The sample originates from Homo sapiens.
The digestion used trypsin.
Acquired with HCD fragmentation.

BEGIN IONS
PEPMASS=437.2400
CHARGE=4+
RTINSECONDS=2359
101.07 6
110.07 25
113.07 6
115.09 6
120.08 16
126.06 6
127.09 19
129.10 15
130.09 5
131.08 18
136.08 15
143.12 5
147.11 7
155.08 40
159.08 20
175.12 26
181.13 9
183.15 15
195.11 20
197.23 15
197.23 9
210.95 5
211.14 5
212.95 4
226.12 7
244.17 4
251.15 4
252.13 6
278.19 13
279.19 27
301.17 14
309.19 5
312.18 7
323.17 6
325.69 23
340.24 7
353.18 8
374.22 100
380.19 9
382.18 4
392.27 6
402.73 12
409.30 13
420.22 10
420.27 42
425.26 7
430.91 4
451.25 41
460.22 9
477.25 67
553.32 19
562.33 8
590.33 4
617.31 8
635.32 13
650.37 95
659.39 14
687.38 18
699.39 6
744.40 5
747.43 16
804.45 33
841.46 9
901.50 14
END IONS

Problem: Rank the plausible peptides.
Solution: ASPPPQGPLPGPPGALHR
Assignment confidence: 90%
Not ruled out: none in contention

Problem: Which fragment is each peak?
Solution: 101.07 imm. Q | 110.07 imm. H | 127.09 GP-CO internal | 131.08 a(2) | 155.08 GP internal | 159.08 b(2) | 175.12 y(1) | 183.15 PL-CO internal | 195.11 PP internal | 211.14 PL internal | 226.12 PQ internal | 251.15 LH internal | 252.13 PGP internal | 301.17 y(9) 3+ | 312.18 y(2) | 323.17 PPQ internal | 325.69 y(6) 2+ | 353.18 b(4) | 374.22 y(7) 2+ | 380.19 PPQG internal | 402.73 y(8) 2+ | 420.22 PPPQ internal | 425.26 y(3) | 451.25 y(9) 2+ | 477.25 PPPQG internal | 553.32 y(5) | 590.33 PPQGPL internal | 617.31 b(7)-H2O | 635.32 b(7) | 650.37 y(6) | 747.43 y(7) | 804.45 y(8) | 901.50 y(9)

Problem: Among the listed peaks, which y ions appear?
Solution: y1, y2, y3, y5, y6, y7, y8 and y9.